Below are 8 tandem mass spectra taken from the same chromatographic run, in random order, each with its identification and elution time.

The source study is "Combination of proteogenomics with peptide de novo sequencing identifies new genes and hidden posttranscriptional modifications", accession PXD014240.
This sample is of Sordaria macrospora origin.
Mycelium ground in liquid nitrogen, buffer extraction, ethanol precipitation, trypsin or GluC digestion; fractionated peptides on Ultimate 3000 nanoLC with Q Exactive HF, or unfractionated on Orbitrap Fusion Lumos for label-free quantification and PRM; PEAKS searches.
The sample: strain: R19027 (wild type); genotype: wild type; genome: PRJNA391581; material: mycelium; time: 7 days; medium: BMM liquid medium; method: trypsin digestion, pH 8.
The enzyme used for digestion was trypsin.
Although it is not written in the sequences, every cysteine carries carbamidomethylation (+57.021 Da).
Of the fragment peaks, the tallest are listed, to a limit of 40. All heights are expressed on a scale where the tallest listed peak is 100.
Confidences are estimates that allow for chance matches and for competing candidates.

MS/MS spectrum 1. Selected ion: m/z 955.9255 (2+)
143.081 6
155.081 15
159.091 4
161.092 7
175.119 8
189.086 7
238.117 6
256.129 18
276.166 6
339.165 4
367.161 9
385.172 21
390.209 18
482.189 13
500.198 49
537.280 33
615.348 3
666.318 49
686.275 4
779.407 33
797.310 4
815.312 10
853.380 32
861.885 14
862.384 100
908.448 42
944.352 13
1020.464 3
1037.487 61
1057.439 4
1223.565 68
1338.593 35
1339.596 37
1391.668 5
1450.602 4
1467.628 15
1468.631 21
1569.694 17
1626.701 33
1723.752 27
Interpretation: STPGTEDWEEIEFNTR (confidence 99%)
Ions assigned:
143.081 6 ?
155.081 15 internal-PG
159.091 4 imm W
161.092 7 a2
175.119 8 y1
189.086 7 b2
238.117 6 internal-TPG-H2O
256.129 18 internal-TPG
276.166 6 y2
339.165 4 ?
367.161 9 ?
385.172 21 internal-PGTE
390.209 18 y3
482.189 13 ?
500.198 49 internal-PGTED
537.280 33 y4
615.348 3 ?
666.318 49 y5
686.275 4 internal-PGTEDW
779.407 33 y6
797.310 4 ?
815.312 10 ?
853.380 32 ?
861.885 14 y14++
862.384 100 ?
908.448 42 y7
944.352 13 ?
1020.464 3 y8-NH3
1037.487 61 y8
1057.439 4 ?
1223.565 68 y9
1338.593 35 y10
1339.596 37 y10 isotope
1391.668 5 ?
1450.602 4 y11-NH3
1467.628 15 y11
1468.631 21 y11 isotope
1569.694 17 ?
1626.701 33 ?
1723.752 27 ?
Recorded at 60.7 min

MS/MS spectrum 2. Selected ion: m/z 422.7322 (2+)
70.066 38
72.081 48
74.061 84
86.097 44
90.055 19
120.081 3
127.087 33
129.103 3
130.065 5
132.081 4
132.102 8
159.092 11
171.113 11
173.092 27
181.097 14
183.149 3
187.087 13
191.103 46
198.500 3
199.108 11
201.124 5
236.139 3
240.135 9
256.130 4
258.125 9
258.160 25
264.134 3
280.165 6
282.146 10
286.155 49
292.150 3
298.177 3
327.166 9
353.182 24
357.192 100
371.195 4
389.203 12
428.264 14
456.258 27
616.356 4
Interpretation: VWAVPTTA (confidence 99%)
Ions assigned:
70.066 38 imm P
72.081 48 imm V
74.061 84 imm T
86.097 44 ?
90.055 19 y1
120.081 3 ?
127.087 33 ?
129.103 3 ?
130.065 5 ?
132.081 4 ?
132.102 8 ?
159.092 11 imm W
171.113 11 internal-AV
173.092 27 y2-H2O
181.097 14 internal-PT-H2O
183.149 3 ?
187.087 13 ?
191.103 46 y2
198.500 3 ?
199.108 11 internal-PT
201.124 5 ?
236.139 3 ?
240.135 9 ?
256.130 4 ?
258.125 9 internal-WA
258.160 25 a2
264.134 3 ?
280.165 6 internal-VPT-H2O
282.146 10 ?
286.155 49 b2
292.150 3 y3
298.177 3 internal-VPT
327.166 9 ?
353.182 24 ?
357.192 100 b3
371.195 4 y4-H2O
389.203 12 y4
428.264 14 a4
456.258 27 b4
616.356 4 ?
Recorded at 55.5 min

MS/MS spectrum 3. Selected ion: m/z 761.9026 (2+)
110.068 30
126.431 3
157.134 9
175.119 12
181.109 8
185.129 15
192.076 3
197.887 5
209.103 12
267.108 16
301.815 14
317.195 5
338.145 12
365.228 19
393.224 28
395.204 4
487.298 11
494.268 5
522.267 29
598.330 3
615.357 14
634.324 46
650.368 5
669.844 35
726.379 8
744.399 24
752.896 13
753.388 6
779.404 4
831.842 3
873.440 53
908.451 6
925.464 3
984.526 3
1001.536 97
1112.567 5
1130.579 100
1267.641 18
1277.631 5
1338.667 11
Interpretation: ALAHEKEEQGLAAR (confidence 99%)
Ions assigned:
110.068 30 ?
126.431 3 ?
157.134 9 a2
175.119 12 y1
181.109 8 internal-AH-CO
185.129 15 b2
192.076 3 ?
197.887 5 ?
209.103 12 internal-AH
267.108 16 internal-HE
301.815 14 ?
317.195 5 y3
338.145 12 internal-AHE
365.228 19 a4
393.224 28 b4
395.204 4 internal-HEK
487.298 11 y5
494.268 5 a5
522.267 29 b5
598.330 3 y6-NH3
615.357 14 y6
634.324 46 y11++
650.368 5 b6
669.844 35 y12++
726.379 8 y13++
744.399 24 y7
752.896 13 precursor-H2O++
753.388 6 precursor-NH3++
779.404 4 b7
831.842 3 ?
873.440 53 y8
908.451 6 b8
925.464 3 ?
984.526 3 ?
1001.536 97 y9
1112.567 5 y10-H2O
1130.579 100 y10
1267.641 18 y11
1277.631 5 ?
1338.667 11 y12
Recorded at 5.8 min

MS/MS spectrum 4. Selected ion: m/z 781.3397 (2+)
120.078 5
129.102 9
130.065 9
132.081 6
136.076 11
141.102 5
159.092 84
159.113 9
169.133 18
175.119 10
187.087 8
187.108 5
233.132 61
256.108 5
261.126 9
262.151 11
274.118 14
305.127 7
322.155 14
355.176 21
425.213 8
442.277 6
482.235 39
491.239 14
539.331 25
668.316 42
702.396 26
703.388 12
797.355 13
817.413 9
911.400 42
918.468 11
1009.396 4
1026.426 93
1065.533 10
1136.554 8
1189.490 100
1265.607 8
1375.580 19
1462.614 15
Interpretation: VSWYDNEWGYSR (confidence 99%)
Ions assigned:
120.078 5 ?
129.102 9 ?
130.065 9 ?
132.081 6 ?
136.076 11 imm Y
141.102 5 ?
159.092 84 imm W
159.113 9 a2
169.133 18 ?
175.119 10 y1
187.087 8 ?
187.108 5 b2
233.132 61 ?
256.108 5 internal-SW-H2O
261.126 9 ?
262.151 11 y2
274.118 14 internal-SW
305.127 7 ?
322.155 14 ?
355.176 21 b3-H2O
425.213 8 y3
442.277 6 ?
482.235 39 y4
491.239 14 ?
539.331 25 ?
668.316 42 y5
702.396 26 ?
703.388 12 ?
797.355 13 y6
817.413 9 ?
911.400 42 y7
918.468 11 ?
1009.396 4 y8-NH3
1026.426 93 y8
1065.533 10 ?
1136.554 8 ?
1189.490 100 y9
1265.607 8 ?
1375.580 19 y10
1462.614 15 y11
Recorded at 60.4 min

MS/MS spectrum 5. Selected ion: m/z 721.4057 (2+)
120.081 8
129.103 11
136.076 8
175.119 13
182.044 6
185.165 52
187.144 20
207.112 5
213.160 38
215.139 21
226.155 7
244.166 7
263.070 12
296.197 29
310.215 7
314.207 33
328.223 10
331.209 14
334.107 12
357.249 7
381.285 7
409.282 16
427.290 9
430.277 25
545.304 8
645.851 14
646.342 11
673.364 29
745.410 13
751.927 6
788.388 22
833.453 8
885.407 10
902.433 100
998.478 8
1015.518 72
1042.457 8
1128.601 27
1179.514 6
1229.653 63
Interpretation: VITLLNDQDVGVR (confidence 99%)
Ions assigned:
120.081 8 ?
129.103 11 ?
136.076 8 ?
175.119 13 y1
182.044 6 ?
185.165 52 a2
187.144 20 internal-IT-CO
207.112 5 ?
213.160 38 b2
215.139 21 internal-IT
226.155 7 ?
244.166 7 ?
263.070 12 ?
296.197 29 b3-H2O
310.215 7 internal-ITL-H2O
314.207 33 b3
328.223 10 internal-ITL
331.209 14 y3
334.107 12 ?
357.249 7 ?
381.285 7 ?
409.282 16 b4-H2O
427.290 9 b4
430.277 25 y4
545.304 8 y5
645.851 14 ?
646.342 11 ?
673.364 29 y6
745.410 13 ?
751.927 6 ?
788.388 22 y7
833.453 8 ?
885.407 10 y8-NH3
902.433 100 y8
998.478 8 ?
1015.518 72 y9
1042.457 8 ?
1128.601 27 y10
1179.514 6 ?
1229.653 63 y11
Recorded at 56.5 min

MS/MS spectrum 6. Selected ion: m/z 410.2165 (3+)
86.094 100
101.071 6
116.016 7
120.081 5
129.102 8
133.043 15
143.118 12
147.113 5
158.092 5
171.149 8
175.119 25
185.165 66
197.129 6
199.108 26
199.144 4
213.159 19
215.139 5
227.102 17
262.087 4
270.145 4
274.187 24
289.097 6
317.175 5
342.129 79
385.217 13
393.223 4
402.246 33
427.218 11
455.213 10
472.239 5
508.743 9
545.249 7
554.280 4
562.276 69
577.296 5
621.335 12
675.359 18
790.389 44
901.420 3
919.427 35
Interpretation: LVPEDICQVR (confidence 99%)
Ions assigned:
86.094 100 ?
101.071 6 imm Q
116.016 7 ?
120.081 5 ?
129.102 8 ?
133.043 15 imm C(cam)
143.118 12 ?
147.113 5 ?
158.092 5 y1-NH3
171.149 8 ?
175.119 25 y1
185.165 66 a2
197.129 6 internal-VP
199.108 26 internal-PE-CO
199.144 4 ?
213.159 19 b2
215.139 5 ?
227.102 17 internal-PE
262.087 4 ?
270.145 4 ?
274.187 24 y2
289.097 6 internal-CQ
317.175 5 ?
342.129 79 internal-PED
385.217 13 y3-NH3
393.223 4 ?
402.246 33 y3
427.218 11 ?
455.213 10 internal-PEDI
472.239 5 ?
508.743 9 y8++
545.249 7 y4-NH3
554.280 4 b5
562.276 69 y4
577.296 5 ?
621.335 12 ?
675.359 18 y5
790.389 44 y6
901.420 3 y7-H2O
919.427 35 y7
Recorded at 40.0 min

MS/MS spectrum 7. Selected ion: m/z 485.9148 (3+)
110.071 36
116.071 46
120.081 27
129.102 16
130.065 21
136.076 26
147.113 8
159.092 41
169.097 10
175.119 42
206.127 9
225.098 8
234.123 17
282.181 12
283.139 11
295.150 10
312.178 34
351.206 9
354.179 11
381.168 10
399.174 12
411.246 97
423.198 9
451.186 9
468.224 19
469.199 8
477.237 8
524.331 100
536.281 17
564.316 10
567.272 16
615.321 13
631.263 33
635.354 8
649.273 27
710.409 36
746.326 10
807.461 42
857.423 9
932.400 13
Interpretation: NFHSYPWLVHR (confidence 99%)
Ions assigned:
110.071 36 imm H
116.071 46 ?
120.081 27 imm F
129.102 16 ?
130.065 21 ?
136.076 26 imm Y
147.113 8 ?
159.092 41 imm W
169.097 10 ?
175.119 42 y1
206.127 9 y3++
225.098 8 internal-HS
234.123 17 a2
282.181 12 ?
283.139 11 ?
295.150 10 y2-NH3
312.178 34 y2
351.206 9 ?
354.179 11 ?
381.168 10 b3-H2O
399.174 12 b3
411.246 97 y3
423.198 9 ?
451.186 9 ?
468.224 19 ?
469.199 8 ?
477.237 8 ?
524.331 100 y4
536.281 17 ?
564.316 10 ?
567.272 16 ?
615.321 13 ?
631.263 33 b5-H2O
635.354 8 ?
649.273 27 b5
710.409 36 y5
746.326 10 b6
807.461 42 y6
857.423 9 ?
932.400 13 b7
Recorded at 36.1 min

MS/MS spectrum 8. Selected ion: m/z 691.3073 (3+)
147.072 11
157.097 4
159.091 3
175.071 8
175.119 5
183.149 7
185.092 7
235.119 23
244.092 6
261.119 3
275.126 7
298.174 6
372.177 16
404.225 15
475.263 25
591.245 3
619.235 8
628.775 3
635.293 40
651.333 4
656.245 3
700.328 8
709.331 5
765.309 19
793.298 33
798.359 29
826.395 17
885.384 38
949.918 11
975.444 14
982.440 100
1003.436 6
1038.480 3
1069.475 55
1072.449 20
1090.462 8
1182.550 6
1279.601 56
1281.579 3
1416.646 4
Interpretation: SSSCPHHPLSPSYCAGTAR (confidence 99%)
Ions assigned:
147.072 11 ?
157.097 4 internal-SP-CO
159.091 3 ?
175.071 8 b2
175.119 5 y1
183.149 7 ?
185.092 7 internal-SP
235.119 23 internal-PH
244.092 6 b3-H2O
261.119 3 ?
275.126 7 internal-HH
298.174 6 internal-PLS
372.177 16 internal-PHH
404.225 15 y4
475.263 25 y5
591.245 3 ?
619.235 8 ?
628.775 3 b12-H2O++
635.293 40 y6
651.333 4 ?
656.245 3 b6
700.328 8 y13-NH3++
709.331 5 ?
765.309 19 a7
793.298 33 b7
798.359 29 y7
826.395 17 ?
885.384 38 y8
949.918 11 ?
975.444 14 a9
982.440 100 y9
1003.436 6 b9
1038.480 3 ?
1069.475 55 y10
1072.449 20 b10-H2O
1090.462 8 b10
1182.550 6 y11
1279.601 56 y12
1281.579 3 ?
1416.646 4 y13
Recorded at 10.6 min